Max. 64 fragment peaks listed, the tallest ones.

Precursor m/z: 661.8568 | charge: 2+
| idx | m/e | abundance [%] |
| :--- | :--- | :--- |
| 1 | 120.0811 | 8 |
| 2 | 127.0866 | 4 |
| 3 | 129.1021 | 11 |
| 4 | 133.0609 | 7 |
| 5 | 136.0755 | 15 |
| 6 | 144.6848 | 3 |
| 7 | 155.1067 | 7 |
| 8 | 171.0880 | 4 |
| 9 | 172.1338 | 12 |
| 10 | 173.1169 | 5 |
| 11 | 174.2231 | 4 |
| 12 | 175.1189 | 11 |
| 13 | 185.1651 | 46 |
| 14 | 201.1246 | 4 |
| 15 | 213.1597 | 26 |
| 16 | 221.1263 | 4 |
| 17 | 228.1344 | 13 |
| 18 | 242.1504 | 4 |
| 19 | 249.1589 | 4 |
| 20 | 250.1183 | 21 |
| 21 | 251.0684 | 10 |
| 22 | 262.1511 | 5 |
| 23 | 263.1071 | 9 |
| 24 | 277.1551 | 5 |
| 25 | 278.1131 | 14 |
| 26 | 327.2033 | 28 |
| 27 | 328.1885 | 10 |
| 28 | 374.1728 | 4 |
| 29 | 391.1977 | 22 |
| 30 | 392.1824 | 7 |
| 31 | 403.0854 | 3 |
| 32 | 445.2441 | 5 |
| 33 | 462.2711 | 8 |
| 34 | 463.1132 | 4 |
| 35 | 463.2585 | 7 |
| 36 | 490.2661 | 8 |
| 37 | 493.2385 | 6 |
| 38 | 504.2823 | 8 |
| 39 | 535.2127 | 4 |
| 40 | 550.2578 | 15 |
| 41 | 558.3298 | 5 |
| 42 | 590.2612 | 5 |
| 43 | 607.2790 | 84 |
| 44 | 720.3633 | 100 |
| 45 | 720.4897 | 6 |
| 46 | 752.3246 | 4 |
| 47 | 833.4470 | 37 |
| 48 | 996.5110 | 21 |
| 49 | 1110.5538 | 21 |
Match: VLNYILGGGSSSR [very high, 99%]
Elemental formula: C57H95N17O19 | Monoisotopic mass: 1321.6990 Da | Protein match: Zn-dependent peptidase (GCM10007049_28900, A0A918UUJ1) | Position in protein: 277-289 | Observed mass: 1321.699 Da | Residues the ladder does not order: V1-L2, G9-S11
Assignments: 175.12: y1 +R, 262.15: y2 +S, 493.24: y5 +GSS, 550.26: y6 +G, 607.28: y7 +G, 720.36: y8 +L, 833.45: y9 +I, 996.51: y10 +Y, 1110.55: y11 +N, 213.16: b2 +VL, 327.20: b3 +N, 490.27: b4 +Y, 185.17: a2, 462.27: a4, 228.13: internal LN, 249.16: internal YI-CO, 250.12: internal NY-CO, 277.16: internal YI, 278.11: internal NY, 391.20: internal LNY, 504.28: internal LNYI, 136.08: Imm-Y

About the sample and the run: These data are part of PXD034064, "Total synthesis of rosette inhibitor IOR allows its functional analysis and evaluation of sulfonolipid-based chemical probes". The study examines the function and protein binding partners of the bacterial sulfonolipid IOR-1A, an inhibitor of rosette formation in the choanoflagellate Salpingoeca rosetta. Synthetic photoaffinity IOR probes were applied to live cells or lysates of S. rosetta and of the bacteria Algoriphagus machipongonensis and Echinicola pacifica. After UV crosslinking, probe-bound proteins were enriched and identified by chemical proteomics. The proteins had been digested by trypsin.